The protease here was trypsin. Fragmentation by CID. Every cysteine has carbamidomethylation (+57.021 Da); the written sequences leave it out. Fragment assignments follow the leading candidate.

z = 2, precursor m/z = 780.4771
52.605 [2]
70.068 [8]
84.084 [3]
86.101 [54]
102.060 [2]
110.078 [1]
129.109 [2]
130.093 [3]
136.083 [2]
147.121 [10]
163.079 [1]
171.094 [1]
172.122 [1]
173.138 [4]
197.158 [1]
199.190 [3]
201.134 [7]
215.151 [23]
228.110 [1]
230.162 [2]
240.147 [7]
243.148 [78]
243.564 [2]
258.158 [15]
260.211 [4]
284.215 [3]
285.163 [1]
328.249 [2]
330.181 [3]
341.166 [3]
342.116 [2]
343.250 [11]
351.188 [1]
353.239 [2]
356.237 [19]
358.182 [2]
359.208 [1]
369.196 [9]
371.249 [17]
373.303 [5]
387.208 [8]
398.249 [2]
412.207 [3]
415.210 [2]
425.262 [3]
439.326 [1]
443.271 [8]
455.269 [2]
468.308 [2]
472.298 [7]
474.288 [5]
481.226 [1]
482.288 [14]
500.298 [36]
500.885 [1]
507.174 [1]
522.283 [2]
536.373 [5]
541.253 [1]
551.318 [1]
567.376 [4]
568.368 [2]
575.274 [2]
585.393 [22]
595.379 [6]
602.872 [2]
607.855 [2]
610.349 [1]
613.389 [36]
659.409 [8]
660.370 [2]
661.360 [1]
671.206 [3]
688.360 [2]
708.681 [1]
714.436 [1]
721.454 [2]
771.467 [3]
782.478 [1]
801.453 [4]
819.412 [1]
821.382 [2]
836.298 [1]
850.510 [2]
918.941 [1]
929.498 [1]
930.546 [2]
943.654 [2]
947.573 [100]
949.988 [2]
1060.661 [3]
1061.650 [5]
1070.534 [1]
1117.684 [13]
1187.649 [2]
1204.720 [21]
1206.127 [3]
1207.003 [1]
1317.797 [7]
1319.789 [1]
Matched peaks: 947.573 [y9] | 474.288 [y9++] | 1060.661 [y10] | 1117.684 [y11] | 1204.720 [y12] | 602.872 [y12++] | 356.237 [b3] | 443.271 [b4] | 500.298 [b5] | 613.389 [b6] | 930.546 [y9-NH3] | 425.262 [b4-H2O] | 482.288 [b5-H2O] | 595.379 [b6-H2O] | 328.249 [a3] | 472.298 [a5] | 771.467 [precursor-H2O++]
ID: AKRSGIIIYAIGIGK
Estimated confidence: moderate, 65%
Could also be: -
Observed mass: 1558.940 Da